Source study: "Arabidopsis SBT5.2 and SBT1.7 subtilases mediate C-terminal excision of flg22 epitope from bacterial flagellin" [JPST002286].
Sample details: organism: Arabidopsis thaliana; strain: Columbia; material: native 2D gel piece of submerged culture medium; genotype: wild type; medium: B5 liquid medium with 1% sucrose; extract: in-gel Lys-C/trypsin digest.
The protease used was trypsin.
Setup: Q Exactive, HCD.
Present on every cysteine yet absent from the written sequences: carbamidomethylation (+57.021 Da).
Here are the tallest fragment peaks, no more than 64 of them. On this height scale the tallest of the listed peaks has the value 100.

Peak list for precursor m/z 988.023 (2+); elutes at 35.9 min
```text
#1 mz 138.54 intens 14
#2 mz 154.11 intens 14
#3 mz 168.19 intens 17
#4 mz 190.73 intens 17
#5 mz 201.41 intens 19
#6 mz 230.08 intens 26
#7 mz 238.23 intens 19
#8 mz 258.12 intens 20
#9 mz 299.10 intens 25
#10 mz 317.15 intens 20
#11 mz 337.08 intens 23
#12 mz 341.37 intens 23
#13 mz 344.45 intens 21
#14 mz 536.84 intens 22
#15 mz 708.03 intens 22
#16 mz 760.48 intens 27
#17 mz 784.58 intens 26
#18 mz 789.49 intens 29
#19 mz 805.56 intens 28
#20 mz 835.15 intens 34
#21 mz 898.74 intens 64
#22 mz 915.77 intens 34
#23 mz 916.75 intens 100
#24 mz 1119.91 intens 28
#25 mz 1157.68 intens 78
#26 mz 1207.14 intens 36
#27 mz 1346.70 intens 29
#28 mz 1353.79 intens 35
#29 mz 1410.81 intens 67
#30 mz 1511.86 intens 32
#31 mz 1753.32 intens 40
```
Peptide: DNSFTGPVPASLLSLESLK (prob. 0.90)
Calculated monoisotopic mass: 1974.0310 Da
Share of listed intensity explained: 27%
Backbone bonds with an ion: 5 of 18
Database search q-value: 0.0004
Residues whose order the peaks leave open: D1-N2, S3-F4, P7-V8, P9-K19
Fragment assignments:
230.08: b2
299.10: b3-H2O
1157.68: y11
1353.79: y13
1410.81: y14
1511.86: y15